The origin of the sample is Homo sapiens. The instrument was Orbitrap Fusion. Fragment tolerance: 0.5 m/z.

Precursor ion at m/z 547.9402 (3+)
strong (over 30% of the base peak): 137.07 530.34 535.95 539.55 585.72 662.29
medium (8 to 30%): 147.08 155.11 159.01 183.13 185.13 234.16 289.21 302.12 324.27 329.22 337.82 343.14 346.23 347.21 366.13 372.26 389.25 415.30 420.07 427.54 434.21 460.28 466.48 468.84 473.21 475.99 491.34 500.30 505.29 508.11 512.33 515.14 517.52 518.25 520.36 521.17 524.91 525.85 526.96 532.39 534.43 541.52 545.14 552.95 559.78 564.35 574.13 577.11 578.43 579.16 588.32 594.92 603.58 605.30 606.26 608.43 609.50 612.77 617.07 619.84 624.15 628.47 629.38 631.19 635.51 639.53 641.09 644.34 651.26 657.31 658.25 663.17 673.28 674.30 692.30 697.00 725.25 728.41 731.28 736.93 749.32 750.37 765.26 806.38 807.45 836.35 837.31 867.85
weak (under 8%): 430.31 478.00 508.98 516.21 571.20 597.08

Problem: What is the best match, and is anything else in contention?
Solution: K[Label:13C(6)15N(2)]PLSGNSNSSGSESFK[Label:13C(6)15N(2)]
Assignment confidence: 0.99

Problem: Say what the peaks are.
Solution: y1-H2O (137.07), y1 (155.11), b2 (234.16), y2 (302.12), b3-H2O (329.22), b3 (347.21), y3 (389.25), b4 (434.21), y4 (518.25), b6-NH3 or y5-NH3 (588.32), y5 or b6 (605.30), y6 (662.29), y6 13C (663.17), b7-H2O (674.30), b7 (692.30), y7-H2O (731.28), y7 (749.32), y7 13C (750.37), b8 (806.38), y8 (836.35), y8 13C (837.31)

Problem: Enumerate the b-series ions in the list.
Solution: b2, b3, b4, b7 and b8.

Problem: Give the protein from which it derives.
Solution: Protein SCAF11 (SCAF11, Q99590), residues 1101 to 1116.

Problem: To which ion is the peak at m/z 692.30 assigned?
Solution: You are looking at b7 at m/z 692.30, which corresponds to the first 7 residues (KPLSGNS), charge 1+.